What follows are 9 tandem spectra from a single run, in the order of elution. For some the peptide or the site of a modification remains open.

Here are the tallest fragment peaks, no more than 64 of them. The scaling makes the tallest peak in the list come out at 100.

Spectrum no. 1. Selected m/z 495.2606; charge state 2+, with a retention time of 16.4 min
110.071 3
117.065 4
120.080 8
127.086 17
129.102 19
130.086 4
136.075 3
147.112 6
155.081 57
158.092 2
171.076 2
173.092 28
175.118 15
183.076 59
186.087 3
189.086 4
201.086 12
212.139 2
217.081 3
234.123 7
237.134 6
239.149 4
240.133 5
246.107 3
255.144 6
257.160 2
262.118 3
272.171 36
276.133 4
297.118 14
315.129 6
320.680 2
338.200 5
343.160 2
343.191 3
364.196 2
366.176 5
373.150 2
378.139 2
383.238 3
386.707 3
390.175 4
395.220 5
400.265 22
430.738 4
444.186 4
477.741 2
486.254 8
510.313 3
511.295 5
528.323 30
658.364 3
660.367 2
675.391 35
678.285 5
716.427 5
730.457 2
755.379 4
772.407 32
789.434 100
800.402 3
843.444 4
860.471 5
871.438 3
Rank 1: [Acetyl]-SANFQKPR (very high)
Elemental formula: C43H68N14O13
Error: -2.4 ppm
Species: Homo sapiens
Fragment matches: 120.080 -> immonium F; 158.092 -> y1-NH3; 173.092 -> a2; 175.118 -> y1; 183.076 -> b2-H2O; 186.087 -> int(AN); 201.086 -> b2; 234.123 -> int(NF-CO); 255.144 -> y2-NH3; 257.160 -> int(QK); 262.118 -> int(NF); 272.171 -> y2; 276.133 -> int(FQ); 297.118 -> b3-H2O; 315.129 -> b3; 338.200 -> y5++; 383.238 -> y3-NH3; 386.707 -> y6-NH3++; 390.175 -> int(NFQ); 395.220 -> y6++; 400.265 -> y3; 430.738 -> y7++; 444.186 -> b4-H2O; 486.254 -> precursor-H2O++; 510.313 -> y4-H2O; 511.295 -> y4-NH3; 528.323 -> y4; 658.364 -> y5-NH3; 675.391 -> y5; 772.407 -> y6-NH3; 789.434 -> y6; 843.444 -> y7-NH3; 860.471 -> y7

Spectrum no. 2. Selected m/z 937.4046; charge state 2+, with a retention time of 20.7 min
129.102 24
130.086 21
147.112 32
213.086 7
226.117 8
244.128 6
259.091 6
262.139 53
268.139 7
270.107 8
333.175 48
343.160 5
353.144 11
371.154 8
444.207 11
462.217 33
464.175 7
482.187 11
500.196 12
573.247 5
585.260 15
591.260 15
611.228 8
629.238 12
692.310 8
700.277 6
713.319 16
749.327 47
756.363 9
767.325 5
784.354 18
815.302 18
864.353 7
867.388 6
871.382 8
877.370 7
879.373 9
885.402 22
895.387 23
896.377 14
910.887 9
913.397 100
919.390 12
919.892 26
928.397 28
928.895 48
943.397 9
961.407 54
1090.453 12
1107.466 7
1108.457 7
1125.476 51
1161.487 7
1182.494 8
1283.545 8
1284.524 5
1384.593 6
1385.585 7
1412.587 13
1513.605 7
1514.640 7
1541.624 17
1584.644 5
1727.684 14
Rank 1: [Acetyl]-QREEQAEPDGTEEADK (very high)
Elemental formula: C74H116N22O35
Error: -1.4 ppm
Species: Homo sapiens
Fragment matches: 129.102 -> y1-H2O; 130.086 -> y1-NH3; 147.112 -> y1; 213.086 -> int(PD); 244.128 -> y2-H2O; 259.091 -> int(EE); 262.139 -> y2; 270.107 -> int(PDG); 333.175 -> y3; 371.154 -> int(PDGT); 444.207 -> y4-H2O; 462.217 -> y4; 500.196 -> int(PDGTE); 573.247 -> y5-H2O; 585.260 -> b4; 591.260 -> y5; 629.238 -> int(PDGTEE); 692.310 -> y6; 713.319 -> b5; 749.327 -> y7; 756.363 -> a6; 767.325 -> b6-NH3; 784.354 -> b6; 864.353 -> y8; 885.402 -> a7; 895.387 -> b7-H2O; 896.377 -> b7-NH3; 913.397 -> b7; 928.397 -> precursor-H2O++; 928.895 -> precursor-NH3++; 943.397 -> y9-H2O; 961.407 -> y9; 1090.453 -> y10; 1107.466 -> b9-H2O; 1108.457 -> b9-NH3; 1125.476 -> b9; 1161.487 -> y11; 1182.494 -> b10; 1283.545 -> b11; 1384.593 -> a12; 1385.585 -> a12 13C; 1412.587 -> b12; 1541.624 -> b13; 1727.684 -> b15

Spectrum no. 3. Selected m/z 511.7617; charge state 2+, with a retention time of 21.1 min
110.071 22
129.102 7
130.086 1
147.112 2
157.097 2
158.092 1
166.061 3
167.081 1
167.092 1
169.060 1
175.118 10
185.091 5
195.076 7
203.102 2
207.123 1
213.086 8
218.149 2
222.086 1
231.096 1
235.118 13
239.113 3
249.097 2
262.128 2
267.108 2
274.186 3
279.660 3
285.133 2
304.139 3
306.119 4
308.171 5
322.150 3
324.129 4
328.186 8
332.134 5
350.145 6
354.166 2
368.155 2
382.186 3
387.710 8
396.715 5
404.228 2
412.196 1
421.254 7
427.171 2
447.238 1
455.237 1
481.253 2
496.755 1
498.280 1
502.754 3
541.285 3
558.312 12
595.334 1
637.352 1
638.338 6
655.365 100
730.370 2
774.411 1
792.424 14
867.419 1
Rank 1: [Acetyl]-STHPHFVR (very high)
Elemental formula: C46H67N15O12
Error: -0.5 ppm
Fragment matches: 110.071 -> immonium H; 158.092 -> y1-NH3; 175.118 -> y1; 203.102 -> a2; 207.123 -> int(HP-CO); 213.086 -> b2-H2O; 231.096 -> b2; 235.118 -> int(HP); 239.113 -> int(TH); 274.186 -> y2; 279.660 -> y4++; 285.133 -> int(HF); 328.186 -> y5++; 350.145 -> b3-H2O; 368.155 -> b3; 382.186 -> int(PHF); 396.715 -> y6++; 404.228 -> y3-NH3; 421.254 -> y3; 447.238 -> y7++; 481.253 -> int(PHFV); 502.754 -> precursor-H2O++; 541.285 -> y4-NH3; 558.312 -> y4; 638.338 -> y5-NH3; 655.365 -> y5; 792.424 -> y6

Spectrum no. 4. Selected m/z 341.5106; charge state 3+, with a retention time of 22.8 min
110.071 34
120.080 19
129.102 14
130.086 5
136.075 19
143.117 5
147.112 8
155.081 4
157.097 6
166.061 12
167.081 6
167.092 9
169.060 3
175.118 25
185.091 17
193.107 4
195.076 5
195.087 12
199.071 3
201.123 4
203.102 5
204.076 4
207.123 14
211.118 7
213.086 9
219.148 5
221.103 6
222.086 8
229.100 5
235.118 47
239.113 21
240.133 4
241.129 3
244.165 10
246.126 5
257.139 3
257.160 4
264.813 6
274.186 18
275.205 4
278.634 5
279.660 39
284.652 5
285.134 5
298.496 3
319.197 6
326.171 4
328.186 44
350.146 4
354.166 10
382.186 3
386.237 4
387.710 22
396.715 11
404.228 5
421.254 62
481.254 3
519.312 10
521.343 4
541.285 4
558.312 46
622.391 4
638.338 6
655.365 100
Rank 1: [Acetyl]-STHPHFVR (very high)
Elemental formula: C46H67N15O12
Error: +0.6 ppm
Fragment matches: 110.071 -> immonium H; 120.080 -> immonium F; 175.118 -> y1; 203.102 -> a2; 207.123 -> int(HP-CO); 211.118 -> int(TH-CO); 213.086 -> b2-H2O; 221.103 -> int(TH-H2O); 235.118 -> int(HP); 239.113 -> int(TH); 257.139 -> int(HF-CO); 257.160 -> y2-NH3; 264.813 -> y6+++; 274.186 -> y2; 279.660 -> y4++; 285.134 -> int(HF); 298.496 -> y7+++; 328.186 -> y5++; 350.146 -> b3-H2O; 382.186 -> int(PHF); 396.715 -> y6++; 404.228 -> y3-NH3; 421.254 -> y3; 481.254 -> int(PHFV); 541.285 -> y4-NH3; 558.312 -> y4; 638.338 -> y5-NH3; 655.365 -> y5

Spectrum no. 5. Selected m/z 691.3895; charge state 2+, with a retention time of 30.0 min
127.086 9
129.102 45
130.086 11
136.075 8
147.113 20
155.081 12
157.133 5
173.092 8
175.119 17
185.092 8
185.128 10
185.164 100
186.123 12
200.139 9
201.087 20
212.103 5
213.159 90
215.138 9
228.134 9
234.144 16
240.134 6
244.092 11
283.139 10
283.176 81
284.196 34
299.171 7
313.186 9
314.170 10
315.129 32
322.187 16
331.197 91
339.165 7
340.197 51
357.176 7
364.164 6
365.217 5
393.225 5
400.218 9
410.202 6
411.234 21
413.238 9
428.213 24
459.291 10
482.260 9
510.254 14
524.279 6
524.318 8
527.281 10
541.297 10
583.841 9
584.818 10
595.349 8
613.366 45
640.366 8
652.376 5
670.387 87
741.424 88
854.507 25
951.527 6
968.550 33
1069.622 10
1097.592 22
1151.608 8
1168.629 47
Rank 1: VLAENLAGPGKPSK selected as M+1 (high)
Elemental formula: C61H105N17O19
Species: Homo sapiens
Fragment matches: 127.086 -> int(GP-CO); 129.102 -> y1-H2O; 130.086 -> y1-NH3; 147.113 -> y1; 155.081 -> int(GP); 157.133 -> int(LA-CO); 173.092 -> int(AE-CO); 185.092 -> int(PS); 185.128 -> int(LA); 185.164 -> a2; 186.123 -> int(GK); 200.139 -> int(NL-CO); 201.087 -> int(AE); 212.103 -> int(GPG); 213.159 -> b2; 228.134 -> int(NL); 234.144 -> y2; 244.092 -> int(EN); 283.139 -> int(AGPG); 283.176 -> int(PGK); 284.196 -> b3; 299.171 -> int(NLA); 313.186 -> y3-H2O; 314.170 -> y3-NH3; 315.129 -> int(AEN); 331.197 -> y3; 339.165 -> int(ENL-H2O); 340.197 -> int(GPGK); 357.176 -> int(ENL); 413.238 -> b4; 428.213 -> int(LAEN); 459.291 -> y4; 510.254 -> b5-NH3; 527.281 -> b5; 584.818 -> y12++; 595.349 -> y6-H2O; 613.366 -> y6; 640.366 -> b6; 652.376 -> y7-H2O; 670.387 -> y7; 741.424 -> y8; 854.507 -> y9; 951.527 -> y10-NH3; 968.550 -> y10; 1097.592 -> y11; 1151.608 -> y12-NH3; 1168.629 -> y12

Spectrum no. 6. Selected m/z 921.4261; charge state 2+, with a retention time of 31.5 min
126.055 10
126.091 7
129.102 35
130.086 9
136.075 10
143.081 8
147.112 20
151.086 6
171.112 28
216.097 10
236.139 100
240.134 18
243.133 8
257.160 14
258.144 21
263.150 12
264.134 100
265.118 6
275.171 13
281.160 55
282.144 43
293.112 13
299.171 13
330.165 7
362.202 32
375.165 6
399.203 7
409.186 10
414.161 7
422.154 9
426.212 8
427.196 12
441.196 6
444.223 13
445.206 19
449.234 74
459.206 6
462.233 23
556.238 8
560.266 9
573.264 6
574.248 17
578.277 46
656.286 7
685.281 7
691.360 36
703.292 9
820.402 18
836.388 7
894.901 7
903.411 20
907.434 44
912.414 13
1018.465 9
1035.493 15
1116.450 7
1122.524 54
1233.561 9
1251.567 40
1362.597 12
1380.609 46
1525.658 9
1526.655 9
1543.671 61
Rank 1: [Acetyl]-QKYEESQSELESSQK (low); else QK[Acetyl]YEESQSELESSQK (low)
Fragment matches (best match): 129.102 -> y1-H2O; 130.086 -> y1-NH3; 136.075 -> immonium Y; 143.081 -> a1; 147.112 -> y1; 216.097 -> int(SQ); 243.133 -> int(EL); 257.160 -> y2-H2O; 258.144 -> y2-NH3; 265.118 -> int(YE-CO); 275.171 -> y2; 281.160 -> b2-H2O; 282.144 -> b2-NH3; 293.112 -> int(YE); 299.171 -> b2; 330.165 -> int(SEL); 362.202 -> y3; 422.154 -> int(YEE); 444.223 -> b3-H2O; 445.206 -> b3-NH3; 449.234 -> y4; 459.206 -> b7-H2O++; 462.233 -> b3; 560.266 -> y5-H2O; 573.264 -> b4-H2O; 574.248 -> b4-NH3; 578.277 -> y5; 691.360 -> y6; 703.292 -> b5-NH3; 820.402 -> y7; 836.388 -> y14++; 907.434 -> y8; 912.414 -> precursor-H2O++; 1018.465 -> y9-NH3; 1035.493 -> y9; 1122.524 -> y10; 1233.561 -> y11-H2O; 1251.567 -> y11; 1362.597 -> y12-H2O; 1380.609 -> y12; 1525.658 -> y13-H2O; 1526.655 -> y13-NH3; 1543.671 -> y13

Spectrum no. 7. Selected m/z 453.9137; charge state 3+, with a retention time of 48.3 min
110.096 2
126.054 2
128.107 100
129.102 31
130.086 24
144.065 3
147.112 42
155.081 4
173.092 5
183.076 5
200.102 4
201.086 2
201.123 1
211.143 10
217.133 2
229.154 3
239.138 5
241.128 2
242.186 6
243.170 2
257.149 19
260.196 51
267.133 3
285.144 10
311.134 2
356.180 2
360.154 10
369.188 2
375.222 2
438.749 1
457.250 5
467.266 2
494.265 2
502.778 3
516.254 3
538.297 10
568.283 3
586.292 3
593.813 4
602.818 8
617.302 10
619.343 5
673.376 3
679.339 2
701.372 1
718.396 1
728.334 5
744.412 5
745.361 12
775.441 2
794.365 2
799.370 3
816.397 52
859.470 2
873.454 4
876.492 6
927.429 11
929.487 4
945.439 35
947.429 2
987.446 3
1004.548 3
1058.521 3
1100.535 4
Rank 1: [Acetyl]-LEAQTRPFDLK (very high)
Elemental formula: C61H98N16O19
Error: -0.1 ppm
Species: Homo sapiens
Fragment matches: 128.107 -> a1; 129.102 -> y1-H2O; 130.086 -> y1-NH3; 147.112 -> y1; 173.092 -> int(EA-CO); 183.076 -> int(EA-H2O); 200.102 -> int(AQ); 201.086 -> int(EA); 242.186 -> y2-H2O; 243.170 -> y2-NH3; 257.149 -> a2; 260.196 -> y2; 267.133 -> b2-H2O; 285.144 -> b2; 356.180 -> b3; 360.154 -> int(PFD); 375.222 -> y3; 438.749 -> y7++; 457.250 -> int(AQTR); 494.265 -> y8-NH3++; 502.778 -> y8++; 516.254 -> int(RPFD); 538.297 -> y9++; 593.813 -> y10-H2O++; 602.818 -> y10++; 619.343 -> y5; 775.441 -> y6; 859.470 -> y7-NH3; 876.492 -> y7; 1004.548 -> y8; 1100.535 -> b9

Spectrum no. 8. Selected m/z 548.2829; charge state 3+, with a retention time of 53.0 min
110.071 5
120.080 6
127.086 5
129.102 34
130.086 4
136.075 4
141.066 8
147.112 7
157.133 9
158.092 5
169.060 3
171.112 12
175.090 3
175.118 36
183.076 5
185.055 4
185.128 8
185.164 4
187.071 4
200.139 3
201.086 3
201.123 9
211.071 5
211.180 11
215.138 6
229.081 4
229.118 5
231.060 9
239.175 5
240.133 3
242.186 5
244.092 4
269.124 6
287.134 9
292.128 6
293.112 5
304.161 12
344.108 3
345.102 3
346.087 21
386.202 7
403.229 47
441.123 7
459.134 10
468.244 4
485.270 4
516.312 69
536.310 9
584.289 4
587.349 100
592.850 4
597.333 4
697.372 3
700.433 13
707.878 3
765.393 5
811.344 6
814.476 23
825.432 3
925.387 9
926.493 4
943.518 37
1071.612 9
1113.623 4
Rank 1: [Carbamyl]-ANDDLKENIAIVER (very high)
Elemental formula: C68H115N21O26
Error: -3.2 ppm
Fragment matches: 157.133 -> int(IA-CO); 158.092 -> y1-NH3; 175.118 -> y1; 185.128 -> int(IA); 201.123 -> int(DL-CO); 229.118 -> int(DL); 231.060 -> int(DD); 242.186 -> int(LK); 244.092 -> int(EN); 287.134 -> y2-NH3; 304.161 -> y2; 345.102 -> int(NDD); 386.202 -> y3-NH3; 403.229 -> y3; 485.270 -> int(LKEN); 516.312 -> y4; 536.310 -> y9++; 587.349 -> y5; 592.850 -> y10++; 700.433 -> y6; 707.878 -> y12++; 814.476 -> y7; 926.493 -> y8-NH3; 943.518 -> y8; 1071.612 -> y9

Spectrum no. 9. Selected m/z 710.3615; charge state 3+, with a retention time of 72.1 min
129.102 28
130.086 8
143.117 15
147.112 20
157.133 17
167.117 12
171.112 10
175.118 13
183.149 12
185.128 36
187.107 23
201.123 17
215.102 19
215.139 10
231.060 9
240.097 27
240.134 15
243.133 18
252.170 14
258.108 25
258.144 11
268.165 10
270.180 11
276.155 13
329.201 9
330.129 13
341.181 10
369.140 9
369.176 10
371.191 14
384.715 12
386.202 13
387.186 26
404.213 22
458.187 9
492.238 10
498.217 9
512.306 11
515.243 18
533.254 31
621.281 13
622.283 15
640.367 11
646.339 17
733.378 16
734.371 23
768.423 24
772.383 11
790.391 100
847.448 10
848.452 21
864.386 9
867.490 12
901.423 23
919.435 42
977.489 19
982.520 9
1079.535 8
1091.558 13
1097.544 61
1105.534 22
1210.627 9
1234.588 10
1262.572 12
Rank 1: [Acetyl]-VKLEQQVDDLEGSLEQEK (very high)
Elemental formula: C90H149N23O36
Error: +4.3 ppm
Fragment matches: 129.102 -> y1-H2O; 130.086 -> y1-NH3; 147.112 -> y1; 187.107 -> int(VD-CO); 201.123 -> int(SL); 215.102 -> int(VD); 215.139 -> int(LE-CO); 231.060 -> int(DD); 240.097 -> int(EQ-H2O); 243.133 -> int(LE); 252.170 -> b2-H2O; 258.108 -> int(EQ); 258.144 -> y2-H2O; 270.180 -> b2; 276.155 -> y2; 330.129 -> int(VDD); 371.191 -> int(LEQ); 384.715 -> b6++; 386.202 -> y3-H2O; 387.186 -> y3-NH3; 404.213 -> y3; 458.187 -> int(QVDD); 512.306 -> b4; 515.243 -> y4-H2O; 533.254 -> y4; 640.367 -> b5; 646.339 -> y5; 768.423 -> b6; 772.383 -> y7-H2O; 790.391 -> y7; 867.490 -> b7; 901.423 -> y8-H2O; 919.435 -> y8; 982.520 -> b8; 1079.535 -> b9-H2O; 1097.544 -> b9; 1210.627 -> b10; 1262.572 -> y11

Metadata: The sample was taken from Homo sapiens. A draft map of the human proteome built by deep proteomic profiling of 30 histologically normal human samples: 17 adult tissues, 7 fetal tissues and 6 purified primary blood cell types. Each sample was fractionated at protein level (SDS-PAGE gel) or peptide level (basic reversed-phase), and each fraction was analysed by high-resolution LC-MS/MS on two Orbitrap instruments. Recorded for this sample: clinical group: histologically normal; time: adult; material: heart; extract: SDS-PAGE gel protein fractionation; method: gel fractionation, LTQ Orbitrap Elite; fraction: 05. Enzyme: trypsin. Fragmentation method: HCD.